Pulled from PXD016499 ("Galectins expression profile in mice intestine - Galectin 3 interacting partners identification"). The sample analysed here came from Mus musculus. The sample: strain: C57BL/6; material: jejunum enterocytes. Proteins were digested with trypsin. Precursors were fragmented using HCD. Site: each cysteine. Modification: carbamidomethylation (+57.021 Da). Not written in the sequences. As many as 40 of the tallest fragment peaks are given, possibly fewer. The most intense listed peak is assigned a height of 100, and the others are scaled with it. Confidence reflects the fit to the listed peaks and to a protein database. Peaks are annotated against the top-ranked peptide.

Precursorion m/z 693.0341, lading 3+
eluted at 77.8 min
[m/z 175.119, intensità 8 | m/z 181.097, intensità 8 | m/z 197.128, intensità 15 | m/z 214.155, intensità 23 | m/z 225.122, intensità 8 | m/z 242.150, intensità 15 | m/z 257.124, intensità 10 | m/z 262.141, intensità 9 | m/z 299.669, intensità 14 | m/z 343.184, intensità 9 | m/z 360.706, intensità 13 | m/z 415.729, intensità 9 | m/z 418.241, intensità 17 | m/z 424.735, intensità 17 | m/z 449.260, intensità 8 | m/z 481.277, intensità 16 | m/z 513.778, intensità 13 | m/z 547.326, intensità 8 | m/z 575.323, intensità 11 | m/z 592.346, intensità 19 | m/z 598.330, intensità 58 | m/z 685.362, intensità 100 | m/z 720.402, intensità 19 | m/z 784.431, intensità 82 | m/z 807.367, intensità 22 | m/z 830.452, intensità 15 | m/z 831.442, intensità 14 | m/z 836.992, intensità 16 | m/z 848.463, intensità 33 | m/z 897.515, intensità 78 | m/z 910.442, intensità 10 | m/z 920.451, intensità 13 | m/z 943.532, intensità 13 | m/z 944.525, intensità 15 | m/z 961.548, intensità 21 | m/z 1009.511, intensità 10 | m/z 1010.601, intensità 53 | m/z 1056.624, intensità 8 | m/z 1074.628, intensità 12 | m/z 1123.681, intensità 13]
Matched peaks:
ion	m/z
y1	175.119
y6	807.367
y7	920.451
b10-H2O(2+)	513.778
Best hit: HHGIQLGTVTLITELCER 60%; other 40%
Neutral mass: 2076.080 Da